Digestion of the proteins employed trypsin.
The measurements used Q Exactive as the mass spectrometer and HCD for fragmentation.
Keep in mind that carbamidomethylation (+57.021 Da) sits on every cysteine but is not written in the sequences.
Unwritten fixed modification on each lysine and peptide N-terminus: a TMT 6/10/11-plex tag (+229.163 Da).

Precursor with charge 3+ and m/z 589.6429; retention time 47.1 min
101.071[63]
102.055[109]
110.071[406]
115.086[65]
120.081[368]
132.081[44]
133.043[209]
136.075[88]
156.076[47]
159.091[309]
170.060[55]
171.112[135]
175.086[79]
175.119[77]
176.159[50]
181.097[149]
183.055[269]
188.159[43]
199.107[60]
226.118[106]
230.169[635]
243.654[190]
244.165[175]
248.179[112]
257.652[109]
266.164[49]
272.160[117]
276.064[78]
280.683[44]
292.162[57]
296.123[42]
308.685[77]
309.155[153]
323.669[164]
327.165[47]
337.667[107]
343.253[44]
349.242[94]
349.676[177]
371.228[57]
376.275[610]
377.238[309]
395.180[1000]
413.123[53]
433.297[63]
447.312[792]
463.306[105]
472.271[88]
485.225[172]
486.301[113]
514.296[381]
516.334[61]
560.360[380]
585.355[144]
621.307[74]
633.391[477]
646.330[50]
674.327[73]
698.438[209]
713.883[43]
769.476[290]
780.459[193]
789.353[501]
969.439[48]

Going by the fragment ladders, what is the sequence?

Since the precursor at m/z 589.6429 has charge 3+, its neutral mass is 1765.907 Da.

y ions, from the C-terminus, starting at water plus a proton (19.018):
y1 376.275: +357.257 = K(+229.16)
y2 447.312: +71.037 = A
y3 633.391: +186.079 = W
y4 780.459: +147.068 = F
Last y -> MH+ (whole peptide): 986.46 = unidentified residues

The b series is read from the N-terminus and starts from a proton (1.007):
b1 377.238: +376.231 = F with the terminal +229.16
b2 514.296: +137.058 = H
b3 674.327: +160.031 = C(+57.02)
b4 789.353: +115.026 = D

Across the two ladders, b 789.353 to the complement of y 780.459: 198.11 = a gap that could be P + T

These steps get as far as FHCD[198.11 Da]FWAK, leaving the gaps open.

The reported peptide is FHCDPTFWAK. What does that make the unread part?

PT accounts for the 198.11 gap (calc. 198.100).
Total: 1765.902 Da calculated, 1765.907 Da from the precursor.

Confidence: 99%
Peak identities: 110.071 = imm H, 120.081 = imm F, 133.043 = imm C(cam), 159.091 = imm W, 171.112 = int PT-CO, 181.097 = int PT-H2O, 199.107 = int PT, 230.169 = tag ion, 257.652 = b2++, 276.064 = int CD, 308.685 = y3-NH3++, 337.667 = b3++, 349.242 = a1+, 376.275 = y1+, 377.238 = b1+, 395.180 = b4++, 413.123 = int HCD, 447.312 = y2+, 485.225 = b6-H2O++, 486.301 = a2+, 514.296 = b2+, 633.391 = y3+, 646.330 = a3+, 674.327 = b3+, 780.459 = y4+, 789.353 = b4+, 969.439 = b6-H2O+